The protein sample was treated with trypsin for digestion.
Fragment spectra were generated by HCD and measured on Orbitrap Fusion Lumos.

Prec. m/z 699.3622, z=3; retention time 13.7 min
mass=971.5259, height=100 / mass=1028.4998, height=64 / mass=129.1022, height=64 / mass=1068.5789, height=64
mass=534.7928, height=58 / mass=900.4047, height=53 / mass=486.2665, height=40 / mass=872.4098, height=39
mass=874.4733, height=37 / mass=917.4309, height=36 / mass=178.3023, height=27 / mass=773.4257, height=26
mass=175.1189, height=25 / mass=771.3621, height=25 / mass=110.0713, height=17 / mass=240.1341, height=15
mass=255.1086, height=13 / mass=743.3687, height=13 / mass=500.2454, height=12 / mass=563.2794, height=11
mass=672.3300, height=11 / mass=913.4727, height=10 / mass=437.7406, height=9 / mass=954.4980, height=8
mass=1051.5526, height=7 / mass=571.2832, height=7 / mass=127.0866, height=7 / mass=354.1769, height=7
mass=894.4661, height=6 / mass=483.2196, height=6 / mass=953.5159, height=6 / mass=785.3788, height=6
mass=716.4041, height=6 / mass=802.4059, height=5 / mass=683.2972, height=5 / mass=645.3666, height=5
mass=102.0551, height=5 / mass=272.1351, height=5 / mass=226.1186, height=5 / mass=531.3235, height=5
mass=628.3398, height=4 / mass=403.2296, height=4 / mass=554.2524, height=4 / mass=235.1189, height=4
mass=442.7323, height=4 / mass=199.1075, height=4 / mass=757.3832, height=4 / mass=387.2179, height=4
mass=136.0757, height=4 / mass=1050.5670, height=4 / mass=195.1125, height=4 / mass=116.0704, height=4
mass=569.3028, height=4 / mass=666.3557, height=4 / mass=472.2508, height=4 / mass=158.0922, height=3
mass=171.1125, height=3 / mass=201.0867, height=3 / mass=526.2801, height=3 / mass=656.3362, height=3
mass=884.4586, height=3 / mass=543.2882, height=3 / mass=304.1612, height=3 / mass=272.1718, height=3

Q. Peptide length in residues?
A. The peptide has 19 residues.

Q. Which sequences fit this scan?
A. DRVEAEAEKPPTGANKVER, high

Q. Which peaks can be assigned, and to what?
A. E immonium = 102.06; y1-NH3+ = 158.09; int. PT-CO = 171.11; y1+ = 175.12; int. PP = 195.11; int. PT = 199.11; int. EA = 201.09; b2-NH3+ = 255.11; b2+ = 272.14; y2+ = 304.16; b3-NH3+ = 354.18; y7++ = 387.22; y3+ = 403.23; y8++ = 437.74; a4+ = 472.25; b4-NH3+ = 483.22; y9++ = 486.27; b4+ = 500.25; y10-NH3++ = 526.28; y4+ = 531.32; y10++ = 534.79; a5+ = 543.29; b5-NH3+ = 554.25; b10++ = 563.28; int. PTGANK = 569.30; b5+ = 571.28; y5-NH3+ = 628.34; y5+ = 645.37; b6-NH3+ = 683.30; y6+ = 716.40; a7+ = 743.37; b7+ = 771.36; y7+ = 773.43; a8+ = 872.41; y8+ = 874.47; b8+ = 900.40; y9-H2O+ = 953.52; y9-NH3+ = 954.50; y9+ = 971.53; b9+ = 1028.50; y10-H2O+ = 1050.57; y10-NH3+ = 1051.55; y10+ = 1068.58

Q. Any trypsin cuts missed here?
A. No cut occurred after R2 and K16, so the count is 2.

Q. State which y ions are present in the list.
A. y1, y2, y3, y4, y5, y6, y7, y8, y9 and y10.